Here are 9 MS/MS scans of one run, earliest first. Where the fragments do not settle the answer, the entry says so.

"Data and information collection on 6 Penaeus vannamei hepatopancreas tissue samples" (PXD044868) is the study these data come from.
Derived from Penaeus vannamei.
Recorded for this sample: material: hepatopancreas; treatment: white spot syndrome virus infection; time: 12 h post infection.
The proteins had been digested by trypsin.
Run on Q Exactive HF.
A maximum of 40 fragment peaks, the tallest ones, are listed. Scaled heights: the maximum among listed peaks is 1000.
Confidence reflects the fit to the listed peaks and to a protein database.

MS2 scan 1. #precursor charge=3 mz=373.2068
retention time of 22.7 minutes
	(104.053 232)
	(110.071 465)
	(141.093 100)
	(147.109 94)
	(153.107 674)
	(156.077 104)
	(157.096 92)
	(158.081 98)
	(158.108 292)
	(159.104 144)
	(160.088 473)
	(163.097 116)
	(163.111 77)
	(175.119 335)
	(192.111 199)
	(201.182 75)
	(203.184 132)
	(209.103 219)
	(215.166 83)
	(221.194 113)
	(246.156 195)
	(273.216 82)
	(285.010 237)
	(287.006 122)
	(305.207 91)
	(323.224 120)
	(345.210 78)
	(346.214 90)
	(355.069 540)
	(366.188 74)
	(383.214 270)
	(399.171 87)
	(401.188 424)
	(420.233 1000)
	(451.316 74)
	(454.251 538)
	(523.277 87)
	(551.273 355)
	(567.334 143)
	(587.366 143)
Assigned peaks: 175.119 is y1, 246.156 is y2, 383.214 is y3, 192.111 is y3++, 454.251 is y4, 567.334 is y5, 420.233 is b1, 551.273 is b2, 366.188 is y3-NH3, 523.277 is a2, 209.103 is internal-AH, 104.053 is immonium M, 110.071 is immonium H
Proposed peptide: [iTRAQ8plex]-DMLAHAR (confident)
Bond coverage: 6 of 6
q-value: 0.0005

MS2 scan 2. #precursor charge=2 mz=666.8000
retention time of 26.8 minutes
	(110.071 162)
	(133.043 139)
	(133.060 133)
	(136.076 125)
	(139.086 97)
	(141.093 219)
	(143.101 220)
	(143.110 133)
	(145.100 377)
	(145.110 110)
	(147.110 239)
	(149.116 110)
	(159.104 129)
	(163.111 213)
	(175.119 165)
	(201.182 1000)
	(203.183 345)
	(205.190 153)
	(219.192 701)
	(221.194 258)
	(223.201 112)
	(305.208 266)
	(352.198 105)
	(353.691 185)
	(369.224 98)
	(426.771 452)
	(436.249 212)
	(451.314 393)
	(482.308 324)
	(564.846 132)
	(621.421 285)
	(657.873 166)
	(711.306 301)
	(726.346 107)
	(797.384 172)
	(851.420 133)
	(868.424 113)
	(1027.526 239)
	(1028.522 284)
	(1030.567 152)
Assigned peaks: 133.060 is y1, 726.346 is b4, 797.384 is b5, 868.424 is b6, 133.043 is immonium C(cam)
Proposed peptide: [iTRAQ8plex]-GGFC[Carbamidomethyl]AATC[Carbamidomethyl]AN (tentative)

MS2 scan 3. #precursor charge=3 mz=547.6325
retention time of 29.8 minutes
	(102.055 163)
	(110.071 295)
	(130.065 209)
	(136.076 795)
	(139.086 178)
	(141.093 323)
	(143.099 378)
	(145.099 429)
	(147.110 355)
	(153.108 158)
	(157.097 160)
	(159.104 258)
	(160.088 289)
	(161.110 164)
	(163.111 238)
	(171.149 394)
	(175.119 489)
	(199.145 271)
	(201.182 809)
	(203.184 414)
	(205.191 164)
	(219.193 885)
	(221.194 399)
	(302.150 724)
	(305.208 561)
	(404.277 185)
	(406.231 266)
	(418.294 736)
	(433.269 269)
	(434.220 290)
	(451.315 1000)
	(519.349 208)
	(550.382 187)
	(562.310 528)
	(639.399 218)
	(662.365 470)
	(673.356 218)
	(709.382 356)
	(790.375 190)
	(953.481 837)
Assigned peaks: 451.315 is y1, 639.399 is y3, 433.269 is b1, 562.310 is b2, 709.382 is b3, 102.055 is immonium E, 136.076 is immonium Y, 305.208 is whole tag
Proposed peptide: [iTRAQ8plex]-QEFYESTK[iTRAQ8plex] at M+1 (fairly confident)
Bond coverage: 5 of 7
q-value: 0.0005
Protein: Glycogen [starch] synthase (C7M84_001800, A0A423TSU1)

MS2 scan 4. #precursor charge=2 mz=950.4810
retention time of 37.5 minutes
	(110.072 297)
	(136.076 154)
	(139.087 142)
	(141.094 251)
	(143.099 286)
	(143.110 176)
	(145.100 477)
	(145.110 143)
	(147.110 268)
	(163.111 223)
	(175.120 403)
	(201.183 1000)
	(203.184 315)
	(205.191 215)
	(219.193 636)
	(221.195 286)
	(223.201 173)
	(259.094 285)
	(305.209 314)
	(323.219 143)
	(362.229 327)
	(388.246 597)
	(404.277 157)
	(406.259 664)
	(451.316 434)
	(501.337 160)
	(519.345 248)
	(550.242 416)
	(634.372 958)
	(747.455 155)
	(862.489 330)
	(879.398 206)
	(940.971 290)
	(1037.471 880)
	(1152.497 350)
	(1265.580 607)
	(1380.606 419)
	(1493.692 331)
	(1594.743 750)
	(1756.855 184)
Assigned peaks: 175.120 is y1, 550.242 is y5, 879.398 is y8, 1037.471 is y10, 1152.497 is y11, 1265.580 is y12, 1380.606 is y13, 1493.692 is y14, 406.259 is b1, 519.345 is b2, 634.372 is b3, 747.455 is b4, 862.489 is b5, 501.337 is b2-H2O, 940.971 is precursor-H2O++
Proposed peptide: [iTRAQ8plex]-TIDIDSASLETGGC[Carbamidomethyl]R at M+1 (confident)
Bond coverage: 8 of 14
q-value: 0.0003
Protein: Putative Integrin alpha-PS2 (C7M84_023870, A0A3R7MQ57)

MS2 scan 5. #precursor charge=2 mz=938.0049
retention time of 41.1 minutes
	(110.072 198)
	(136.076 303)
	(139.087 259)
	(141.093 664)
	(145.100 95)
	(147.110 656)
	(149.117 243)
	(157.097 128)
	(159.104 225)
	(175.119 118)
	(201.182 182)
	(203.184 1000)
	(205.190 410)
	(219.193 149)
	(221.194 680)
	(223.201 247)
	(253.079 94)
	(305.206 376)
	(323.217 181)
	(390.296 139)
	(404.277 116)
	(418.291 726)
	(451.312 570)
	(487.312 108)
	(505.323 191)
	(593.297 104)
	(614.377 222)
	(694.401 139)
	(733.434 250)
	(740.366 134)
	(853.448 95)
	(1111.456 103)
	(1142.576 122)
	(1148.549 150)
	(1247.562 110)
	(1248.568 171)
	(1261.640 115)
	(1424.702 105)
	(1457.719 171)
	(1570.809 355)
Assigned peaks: 451.312 is y1, 614.377 is y2, 1142.576 is y7, 1457.719 is y10, 418.291 is b1, 505.323 is b2, 733.434 is b4, 1148.549 is b8, 1261.640 is b9, 1424.702 is b10, 487.312 is b2-H2O, 390.296 is a1, 136.076 is immonium Y
Proposed peptide: [iTRAQ8plex]-LSLDTN[Ammonia-loss]GC[Carbamidomethyl]IYK[iTRAQ8plex] (leaning)

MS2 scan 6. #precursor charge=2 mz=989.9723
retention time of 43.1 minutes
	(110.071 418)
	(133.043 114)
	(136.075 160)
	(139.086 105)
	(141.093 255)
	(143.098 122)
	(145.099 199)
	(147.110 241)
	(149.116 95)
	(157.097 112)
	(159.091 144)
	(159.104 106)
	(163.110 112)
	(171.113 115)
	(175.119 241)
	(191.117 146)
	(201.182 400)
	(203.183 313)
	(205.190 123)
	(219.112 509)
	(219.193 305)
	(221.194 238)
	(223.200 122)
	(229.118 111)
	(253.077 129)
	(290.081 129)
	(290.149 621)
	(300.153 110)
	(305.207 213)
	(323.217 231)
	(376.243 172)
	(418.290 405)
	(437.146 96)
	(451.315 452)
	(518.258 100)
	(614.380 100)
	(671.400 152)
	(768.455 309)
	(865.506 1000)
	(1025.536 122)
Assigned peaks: 451.315 is y1, 614.380 is y2, 671.400 is y3, 768.455 is y4, 865.506 is y5, 1025.536 is y6, 219.112 is b2, 290.149 is b3, 518.258 is b5, 191.117 is a2, 171.113 is internal-AV, 229.118 is internal-VE, 290.081 is internal-C[Carbamidomethyl]E, 300.153 is internal-AVE, 437.146 is internal-EFC[Carbamidomethyl], 133.043 is immonium C(cam), 136.075 is immonium Y
Proposed peptide: AFAVEFC[Carbamidomethyl]EC[Carbamidomethyl]PPGYK[iTRAQ8plex] (confident)
Bond coverage: 9 of 13
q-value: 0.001
Protein: Putative basement membrane-specific heparan sulfate proteoglycan core protein isoform X11 (C7M84_005268, A0A3R7SUV3)

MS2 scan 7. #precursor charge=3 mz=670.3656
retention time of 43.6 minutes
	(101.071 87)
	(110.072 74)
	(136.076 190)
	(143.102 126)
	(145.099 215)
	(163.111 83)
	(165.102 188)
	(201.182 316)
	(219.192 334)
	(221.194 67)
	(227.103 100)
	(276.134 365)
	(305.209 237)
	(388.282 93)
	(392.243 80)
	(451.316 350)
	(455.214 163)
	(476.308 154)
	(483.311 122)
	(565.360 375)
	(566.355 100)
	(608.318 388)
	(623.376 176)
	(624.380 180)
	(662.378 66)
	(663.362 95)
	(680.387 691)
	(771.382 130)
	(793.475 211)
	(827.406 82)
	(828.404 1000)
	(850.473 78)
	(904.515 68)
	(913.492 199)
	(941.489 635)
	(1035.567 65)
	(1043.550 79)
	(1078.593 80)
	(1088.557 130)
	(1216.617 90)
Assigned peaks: 451.316 is y1, 565.360 is y2, 680.387 is y3, 793.475 is y4, 392.243 is b1, 608.318 is b3, 771.382 is b4, 828.404 is b5, 941.489 is b6, 1088.557 is b7, 1216.617 is b8, 662.378 is y3-H2O, 663.362 is y3-NH3, 904.515 is y5-NH3, 913.492 is a6, 276.134 is internal-FQ, 101.071 is immonium Q, 136.076 is immonium Y
Proposed peptide: [iTRAQ8plex]-STDYGIFQIN[Deamidated]NK[iTRAQ8plex] (fairly confident)
Bond coverage: 10 of 11
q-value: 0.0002

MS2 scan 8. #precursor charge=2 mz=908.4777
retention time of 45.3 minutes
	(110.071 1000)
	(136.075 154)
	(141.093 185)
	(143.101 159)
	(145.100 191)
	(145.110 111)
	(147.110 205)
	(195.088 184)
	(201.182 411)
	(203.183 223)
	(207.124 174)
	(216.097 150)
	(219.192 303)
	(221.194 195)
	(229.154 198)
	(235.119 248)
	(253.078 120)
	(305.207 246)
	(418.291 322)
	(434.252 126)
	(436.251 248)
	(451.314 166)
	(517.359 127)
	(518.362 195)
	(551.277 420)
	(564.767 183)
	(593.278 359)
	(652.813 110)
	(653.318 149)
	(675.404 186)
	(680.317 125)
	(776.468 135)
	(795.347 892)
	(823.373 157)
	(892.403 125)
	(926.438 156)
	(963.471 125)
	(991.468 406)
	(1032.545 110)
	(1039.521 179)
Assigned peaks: 229.154 is y2, 434.252 is b1, 926.438 is b5, 1039.521 is b6, 110.071 is immonium H
Proposed peptide: [iTRAQ8plex]-ETDEFIVNTPHPL (doubtful)

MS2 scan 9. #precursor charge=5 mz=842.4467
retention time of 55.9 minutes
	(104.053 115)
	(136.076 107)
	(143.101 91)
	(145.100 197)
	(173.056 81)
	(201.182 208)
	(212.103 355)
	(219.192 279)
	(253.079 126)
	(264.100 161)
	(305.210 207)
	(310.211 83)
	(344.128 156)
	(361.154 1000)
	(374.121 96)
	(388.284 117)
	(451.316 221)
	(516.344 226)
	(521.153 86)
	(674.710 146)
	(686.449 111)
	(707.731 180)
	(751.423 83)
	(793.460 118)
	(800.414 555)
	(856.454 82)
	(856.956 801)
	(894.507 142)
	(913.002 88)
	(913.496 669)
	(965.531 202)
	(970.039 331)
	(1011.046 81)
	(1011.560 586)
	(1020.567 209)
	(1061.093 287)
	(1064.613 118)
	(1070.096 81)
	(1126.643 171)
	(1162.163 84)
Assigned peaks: 264.100 is y2, 361.154 is y3, 793.460 is y4, 894.507 is y5, 965.531 is y6, 1064.613 is y7, 800.414 is b8++, 856.956 is b9++, 913.496 is b10++, 970.039 is b11++, 1020.567 is b12++, 1070.096 is b13++, 1126.643 is b14++, 1162.163 is b15++, 344.128 is y3-NH3, 1011.560 is b12-H2O++, 1061.093 is b13-H2O++, 212.103 is internal-PN, 374.121 is internal-DEE, 521.153 is internal-M[Oxidation]DEE, 104.053 is immonium M
Proposed peptide: [iTRAQ8plex]-NK[iTRAQ8plex]FENNEDLLLTVLAAM[Oxidation]DEEMVVATK[iTRAQ8plex]PNM (tentative) / [iTRAQ8plex]-NK[iTRAQ8plex]FENNEDLLLTVLAAMDEEM[Oxidation]VVATK[iTRAQ8plex]PNM (tentative)
Localization is not certain.
Protein: Eukaryotic translation initiation factor 5A (C7M84_016357, M9WSX9)